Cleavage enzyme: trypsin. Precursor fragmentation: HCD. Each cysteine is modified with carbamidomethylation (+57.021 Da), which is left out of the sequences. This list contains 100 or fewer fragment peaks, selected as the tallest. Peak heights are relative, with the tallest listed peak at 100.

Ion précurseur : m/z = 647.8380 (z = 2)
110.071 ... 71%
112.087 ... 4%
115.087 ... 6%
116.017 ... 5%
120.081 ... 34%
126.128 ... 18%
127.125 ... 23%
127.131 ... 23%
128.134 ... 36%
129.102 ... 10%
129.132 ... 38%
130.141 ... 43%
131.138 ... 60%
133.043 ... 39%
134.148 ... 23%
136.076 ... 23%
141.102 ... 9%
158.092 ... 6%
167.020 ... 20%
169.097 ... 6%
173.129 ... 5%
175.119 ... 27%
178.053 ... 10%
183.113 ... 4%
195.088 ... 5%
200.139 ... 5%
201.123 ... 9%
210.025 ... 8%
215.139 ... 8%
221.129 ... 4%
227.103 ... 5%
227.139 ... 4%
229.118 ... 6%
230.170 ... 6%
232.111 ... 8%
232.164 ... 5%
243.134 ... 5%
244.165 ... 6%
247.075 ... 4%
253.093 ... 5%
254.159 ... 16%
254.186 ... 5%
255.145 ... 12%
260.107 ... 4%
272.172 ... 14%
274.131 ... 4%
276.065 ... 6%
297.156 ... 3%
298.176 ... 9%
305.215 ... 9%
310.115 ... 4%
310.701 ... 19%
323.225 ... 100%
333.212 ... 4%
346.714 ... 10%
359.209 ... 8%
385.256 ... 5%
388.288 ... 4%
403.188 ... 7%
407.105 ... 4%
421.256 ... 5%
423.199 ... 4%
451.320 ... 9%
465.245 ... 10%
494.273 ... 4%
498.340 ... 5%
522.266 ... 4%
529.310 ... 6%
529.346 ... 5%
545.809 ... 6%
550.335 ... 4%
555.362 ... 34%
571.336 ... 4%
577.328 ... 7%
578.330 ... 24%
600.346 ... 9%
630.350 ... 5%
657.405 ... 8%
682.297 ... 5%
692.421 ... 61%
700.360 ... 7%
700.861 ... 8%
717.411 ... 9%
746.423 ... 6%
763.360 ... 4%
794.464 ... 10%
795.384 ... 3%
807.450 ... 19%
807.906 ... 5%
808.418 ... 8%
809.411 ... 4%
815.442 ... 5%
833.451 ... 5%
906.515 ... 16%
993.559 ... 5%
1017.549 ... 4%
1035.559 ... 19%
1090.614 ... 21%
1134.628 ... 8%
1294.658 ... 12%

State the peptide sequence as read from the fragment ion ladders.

The precursor's neutral mass is 1293.661 Da, given m/z 647.8380 and charge 2+.

y ladder from the C-terminus, baseline water + proton = 19.018:
y1 175.119: +156.101 = R
y2 272.172: +97.053 = P
y3 385.256: +113.084 = L/I
y4 498.340: +113.084 = L/I
y5 555.362: +57.022 = G
y6 692.421: +137.059 = H
y7 807.450: +115.029 = D
y8 906.515: +99.065 = V
y9 1035.559: +129.044 = E
y10 1134.628: +99.069 = V
What remains between the final y ion and the whole peptide (MH+)? 160.04 = C(+57.02)

The peptide CVEVDHGLLPR is the match, with a theoretical mass of 1293.650 Da. The ladders do not distinguish L from I.

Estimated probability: 90%
Explained peaks: 110.071 -> H immonium; 692.421 -> y6; 133.043 -> a1; 555.362 -> y5; 175.119 -> y1; 1035.559 -> y9; 807.450 -> y7; 254.159 -> y2-H2O; 906.515 -> y8; 272.172 -> y2; 1294.658 -> p; 255.145 -> y2-NH3; 346.714 -> y6^2; 1134.628 -> y10; 232.111 -> a2; 158.092 -> y1-NH3; 421.256 -> int HGLL; 385.256 -> y3; 498.340 -> y4; 1017.549 -> y9-H2O; 112.087 -> R-NH3 immonium; 260.107 -> b2; 310.115 -> int DHG; 423.199 -> int DHGL